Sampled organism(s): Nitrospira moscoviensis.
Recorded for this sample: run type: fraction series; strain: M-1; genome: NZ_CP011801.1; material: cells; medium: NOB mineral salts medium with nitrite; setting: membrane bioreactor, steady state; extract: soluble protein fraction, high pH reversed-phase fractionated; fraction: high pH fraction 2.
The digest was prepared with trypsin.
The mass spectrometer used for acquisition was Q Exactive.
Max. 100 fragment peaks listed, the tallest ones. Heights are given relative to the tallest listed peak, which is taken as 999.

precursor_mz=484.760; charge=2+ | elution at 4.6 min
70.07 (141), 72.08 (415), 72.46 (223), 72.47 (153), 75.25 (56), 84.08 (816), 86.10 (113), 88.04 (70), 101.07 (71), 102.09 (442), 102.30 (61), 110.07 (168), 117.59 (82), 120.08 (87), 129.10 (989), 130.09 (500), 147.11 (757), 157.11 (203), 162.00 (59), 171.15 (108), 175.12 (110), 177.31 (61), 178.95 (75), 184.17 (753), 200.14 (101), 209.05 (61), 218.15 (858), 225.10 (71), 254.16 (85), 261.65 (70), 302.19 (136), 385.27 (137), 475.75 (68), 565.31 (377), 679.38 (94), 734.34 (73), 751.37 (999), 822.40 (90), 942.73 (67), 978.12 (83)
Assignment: RPPVDADAK
How sure: 99%
Mods: none | Chemical formula: C41H69N13O14 | Monoisotopic mass: 967.5087 Da | Bond coverage: 4 of 8 | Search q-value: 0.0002 | Protein: ABC-type transport system, ATPase component (NITMOv2_1175, A0A0K2G9F7) | Location: 234-242 | Species: Nitrospira moscoviensis
Peak assignments: 751.37 (b7); 129.10 (y1-H2O); 218.15 (y2); 84.08 (Imm-K-NH3); 147.11 (y1); 130.09 (y1-NH3); 72.08 (Imm-V); 565.31 (b5); 70.07 (Imm-P); 200.14 (y2-H2O); 822.40 (b8); 254.16 (b2); 734.34 (b7-NH3); 88.04 (Imm-D)